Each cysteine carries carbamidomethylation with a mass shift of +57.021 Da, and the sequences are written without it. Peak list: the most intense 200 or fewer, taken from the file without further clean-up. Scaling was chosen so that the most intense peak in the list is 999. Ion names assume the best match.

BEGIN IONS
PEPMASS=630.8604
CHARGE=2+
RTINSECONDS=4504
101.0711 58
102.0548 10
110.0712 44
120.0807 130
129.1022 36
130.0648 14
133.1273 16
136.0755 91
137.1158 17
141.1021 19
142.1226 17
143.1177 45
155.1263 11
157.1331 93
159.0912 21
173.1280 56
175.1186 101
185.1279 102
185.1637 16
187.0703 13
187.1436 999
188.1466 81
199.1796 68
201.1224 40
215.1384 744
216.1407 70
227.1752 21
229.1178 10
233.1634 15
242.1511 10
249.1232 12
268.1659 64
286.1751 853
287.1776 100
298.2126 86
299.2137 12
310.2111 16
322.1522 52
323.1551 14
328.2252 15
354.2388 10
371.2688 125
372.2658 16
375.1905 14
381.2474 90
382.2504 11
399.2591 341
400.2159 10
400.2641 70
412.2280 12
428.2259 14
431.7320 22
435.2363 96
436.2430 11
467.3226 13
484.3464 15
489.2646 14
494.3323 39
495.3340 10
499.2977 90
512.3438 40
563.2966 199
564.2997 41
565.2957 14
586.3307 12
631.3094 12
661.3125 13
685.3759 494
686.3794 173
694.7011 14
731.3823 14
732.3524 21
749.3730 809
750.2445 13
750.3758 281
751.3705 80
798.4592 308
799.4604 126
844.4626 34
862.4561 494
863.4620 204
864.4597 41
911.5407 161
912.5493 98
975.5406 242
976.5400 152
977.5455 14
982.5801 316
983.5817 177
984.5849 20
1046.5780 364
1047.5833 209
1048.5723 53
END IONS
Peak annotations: 187.1436 a2 | 286.1751 b3 | 749.3730 y5 | 215.1384 b2 | 685.3759 y5-CH4SO | 862.4561 y6 | 1046.5780 y8 | 399.2591 b4 | 982.5801 y8-CH4SO | 798.4592 y6-CH4SO | 750.3758 y5 13C | 975.5406 y7 | 1047.5833 y8 13C | 863.4620 y6 13C | 563.2966 y4 | 983.5817 y8-CH4SO 13C | 686.3794 y5-CH4SO 13C | 911.5407 y7-CH4SO | 976.5400 y7 13C | 799.4604 y6-CH4SO 13C | 185.1279 internal LA | 175.1186 y1 | 287.1776 b3 13C | 912.5493 y7-CH4SO 13C | 435.2363 y3 | 157.1331 internal LA-CO | 381.2474 b4-H2O | 499.2977 y4-CH4SO | 298.2126 internal LAL | 188.1466 a2 13C | 400.2641 b4 13C | 216.1407 b2 13C | 199.1796 internal LI-CO | 268.1659 b3-H2O | 101.0711 imm. Q | 322.1522 y2 | 564.2997 y4 13C | 864.4597 y6 13C2 | 512.3438 b5 | 494.3323 b5-H2O | 431.7320 y6²⁺ | 732.3524 y5-NH3 | 159.0912 imm. W | 227.1752 internal LI | 984.5849 y8-CH4SO 13C2 | 484.3464 a5 | 428.2259 internal IWQ | 375.1905 y5²⁺ | 977.5455 y7 13C2 | 323.1551 y2 13C | 299.2137 internal LAL 13C | 436.2430 y3 13C | 382.2504 b4-H2O 13C | 495.3340 b5-H2O 13C | 242.1511 internal QL
Top hit: TLALIWQLM(ox)R (very strong)
Modified residues: oxidation on M9; Theoretical neutral mass: 1259.7060 Da; Error: +0.2 ppm; Cleavages seen: 8 of 9; Taxon: Homo sapiens; Stretches of unproven order: T1-L2

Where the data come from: Material from Homo sapiens was analysed. Method used for fragmentation: HCD.